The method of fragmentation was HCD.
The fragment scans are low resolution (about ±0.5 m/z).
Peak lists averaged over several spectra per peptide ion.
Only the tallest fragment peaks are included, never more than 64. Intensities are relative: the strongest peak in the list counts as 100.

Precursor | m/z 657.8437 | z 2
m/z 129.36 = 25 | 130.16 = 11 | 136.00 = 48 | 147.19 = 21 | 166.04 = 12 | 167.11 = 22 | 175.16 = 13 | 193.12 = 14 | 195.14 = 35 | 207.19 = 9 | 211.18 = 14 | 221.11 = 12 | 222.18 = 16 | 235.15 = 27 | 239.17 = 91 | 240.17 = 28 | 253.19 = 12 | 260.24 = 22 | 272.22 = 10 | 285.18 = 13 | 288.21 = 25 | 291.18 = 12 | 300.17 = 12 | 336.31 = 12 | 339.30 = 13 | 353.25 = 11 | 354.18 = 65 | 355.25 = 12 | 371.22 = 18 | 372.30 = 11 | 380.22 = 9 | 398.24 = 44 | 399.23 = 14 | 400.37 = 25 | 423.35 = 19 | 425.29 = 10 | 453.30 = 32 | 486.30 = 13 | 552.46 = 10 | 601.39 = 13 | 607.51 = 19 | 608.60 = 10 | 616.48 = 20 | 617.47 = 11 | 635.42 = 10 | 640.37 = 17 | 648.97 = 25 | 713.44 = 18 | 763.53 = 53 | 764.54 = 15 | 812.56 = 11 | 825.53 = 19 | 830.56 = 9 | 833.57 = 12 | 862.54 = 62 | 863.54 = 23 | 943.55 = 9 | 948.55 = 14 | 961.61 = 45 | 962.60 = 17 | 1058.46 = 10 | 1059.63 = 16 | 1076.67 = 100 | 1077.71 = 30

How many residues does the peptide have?
Residues: 11.

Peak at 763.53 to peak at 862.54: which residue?
Gap: 99.01 | Match: valine (V) | Residue mass: 99.07

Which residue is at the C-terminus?
Residue: lysine (K).

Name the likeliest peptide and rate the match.
THDVVFTDRPK - almost certain, 99%

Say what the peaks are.
m/z 147.19: y1
m/z 400.37: y3
m/z 616.48: y5
m/z 763.53: y6
m/z 862.54: y7
m/z 961.61: y8
m/z 1076.67: y9
m/z 607.51: y10^2
m/z 239.17: b2
m/z 354.18: b3
m/z 453.30: b4
m/z 552.46: b5
m/z 1059.63: y9-NH3
m/z 221.11: b2-H2O
m/z 211.18: a2
m/z 425.29: a4
m/z 648.97: precursor-H2O^2
m/z 355.25: b3+i
m/z 617.47: y5+i
m/z 764.54: y6+i
m/z 863.54: y7+i
m/z 962.60: y8+i
m/z 1077.71: y9+i

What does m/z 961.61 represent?
m/z 961.61 = y8; the last 8 residues (VVFTDRPK), charge 1+.

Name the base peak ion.
m/z 1076.67 is identified as y9, representing the last 9 residues (DVVFTDRPK), charge 1+.

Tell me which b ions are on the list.
b2, b3, b4 and b5.